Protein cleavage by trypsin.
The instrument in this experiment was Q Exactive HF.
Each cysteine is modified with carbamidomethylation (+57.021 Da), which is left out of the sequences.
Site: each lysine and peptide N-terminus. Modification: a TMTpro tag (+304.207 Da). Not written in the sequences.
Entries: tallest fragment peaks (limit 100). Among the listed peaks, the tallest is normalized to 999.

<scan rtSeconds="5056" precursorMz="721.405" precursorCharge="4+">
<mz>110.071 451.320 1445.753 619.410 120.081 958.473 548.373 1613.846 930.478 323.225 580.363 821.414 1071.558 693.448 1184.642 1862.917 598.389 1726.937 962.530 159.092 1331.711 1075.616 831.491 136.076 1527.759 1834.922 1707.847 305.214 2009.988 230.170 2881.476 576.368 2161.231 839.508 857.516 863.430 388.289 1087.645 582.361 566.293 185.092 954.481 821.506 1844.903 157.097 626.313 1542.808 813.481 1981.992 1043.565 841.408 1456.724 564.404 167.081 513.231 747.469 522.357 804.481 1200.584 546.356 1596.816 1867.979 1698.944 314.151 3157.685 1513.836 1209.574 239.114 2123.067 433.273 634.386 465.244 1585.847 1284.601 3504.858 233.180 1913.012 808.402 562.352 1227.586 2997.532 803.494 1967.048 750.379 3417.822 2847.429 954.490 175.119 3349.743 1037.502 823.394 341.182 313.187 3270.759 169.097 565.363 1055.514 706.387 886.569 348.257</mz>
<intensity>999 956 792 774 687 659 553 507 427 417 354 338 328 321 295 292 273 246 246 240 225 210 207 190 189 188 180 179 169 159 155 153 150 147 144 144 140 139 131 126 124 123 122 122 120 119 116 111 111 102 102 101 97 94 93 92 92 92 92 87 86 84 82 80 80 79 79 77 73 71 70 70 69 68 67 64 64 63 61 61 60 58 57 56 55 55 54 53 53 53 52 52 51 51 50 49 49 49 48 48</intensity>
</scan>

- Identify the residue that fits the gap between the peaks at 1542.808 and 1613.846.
  That is a gap of 71.038, so it matches alanine (A) (residue mass 71.037).

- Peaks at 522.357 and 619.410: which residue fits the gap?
  Difference 97.053, in line with proline (P) (residue mass 97.053).

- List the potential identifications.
  QLCDHILFNPAIWIHTPAK
Conf.: very high, 99%

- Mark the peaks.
  451.320 is y1, 522.357 is y2, 619.410 is y3, 857.516 is y5, 433.273 is b1, 546.356 is b2, 706.387 is b3, 821.414 is b4, 958.473 is b5, 1071.558 is b6, 1184.642 is b7, 1331.711 is b8, 1445.753 is b9, 1542.808 is b10, 1613.846 is b11, 1726.937 is b12, 1913.012 is b13, 839.508 is y5-H2O, 1596.816 is b11-NH3, 930.478 is a5, 1043.565 is a6, 1585.847 is a11, 169.097 is int PA, 239.114 is int HT, 110.071 is immonium H, 120.081 is immonium F, 159.092 is immonium W, 305.214 is cleaved tag

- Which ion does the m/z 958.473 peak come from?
  The peak at m/z 958.473 is the ion b5, which here means the first 5 residues (QLCDH), charge 1+.

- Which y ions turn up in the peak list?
  y1, y2, y3 and y5.

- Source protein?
  Neurobeachin (Nbea, A0A8I6AP41), residues 585 to 603.